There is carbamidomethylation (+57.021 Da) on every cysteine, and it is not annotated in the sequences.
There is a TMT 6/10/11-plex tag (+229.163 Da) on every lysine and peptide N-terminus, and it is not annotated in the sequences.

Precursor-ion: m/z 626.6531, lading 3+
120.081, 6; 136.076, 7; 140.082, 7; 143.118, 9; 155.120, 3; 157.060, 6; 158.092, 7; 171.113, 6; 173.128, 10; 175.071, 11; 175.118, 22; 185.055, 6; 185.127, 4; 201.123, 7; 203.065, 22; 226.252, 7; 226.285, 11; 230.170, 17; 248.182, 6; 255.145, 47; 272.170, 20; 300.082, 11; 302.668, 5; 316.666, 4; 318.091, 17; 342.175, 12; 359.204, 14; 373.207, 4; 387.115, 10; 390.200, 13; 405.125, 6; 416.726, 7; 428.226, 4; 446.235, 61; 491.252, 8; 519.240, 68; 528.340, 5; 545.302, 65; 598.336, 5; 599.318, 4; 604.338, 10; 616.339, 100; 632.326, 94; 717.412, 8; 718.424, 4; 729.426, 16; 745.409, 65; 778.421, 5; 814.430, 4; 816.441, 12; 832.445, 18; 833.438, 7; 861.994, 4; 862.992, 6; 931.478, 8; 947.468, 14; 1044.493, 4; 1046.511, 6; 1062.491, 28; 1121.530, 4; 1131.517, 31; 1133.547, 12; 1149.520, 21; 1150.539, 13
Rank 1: CELLSDDSLAVSSPR, 99%
Modified residues: only the fixed ones
Calculated mass: 1876.9403 Da
Mass error: -1.5 ppm
From protein: Acylamino-acid-releasing enzyme (APEH, P13798)
Organism: Homo sapiens
Matched peaks:
143.118 → internal-AV-CO
157.060 → internal-SS-H2O
158.092 → y1-NH3
171.113 → internal-AV
173.128 → internal-LS-CO
175.071 → internal-SS
175.118 → y1
185.055 → internal-SD-H2O
185.127 → internal-LA
201.123 → internal-LS
203.065 → internal-SD
230.170 → cleaved tag
255.145 → y2-NH3
272.170 → y2
300.082 → internal-SDD-H2O
318.091 → internal-SDD
342.175 → y3-NH3
359.204 → y3
390.200 → b1
405.125 → internal-SDDS
428.226 → y4-H2O
446.235 → y4
491.252 → a2
519.240 → b2
545.302 → y5
598.336 → y6-H2O
599.318 → y6-NH3
604.338 → a3
616.339 → y6
632.326 → b3
717.412 → a4
729.426 → y7
745.409 → b4
814.430 → b5-H2O
832.445 → b5
931.478 → y9
947.468 → b6
1044.493 → b7-H2O
1046.511 → y10
1062.491 → b7
1121.530 → a8
1131.517 → b8-H2O
1133.547 → y11
1149.520 → b8

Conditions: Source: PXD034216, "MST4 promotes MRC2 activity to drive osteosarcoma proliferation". Sample: Homo sapiens. Sample conditions: strain: SaOS-2; material: osteosarcoma cells; tmt mix: MST4 overexpression and empty vector control, three replicates each. Protein digestion was performed with trypsin. Instrument: Orbitrap Fusion, HCD.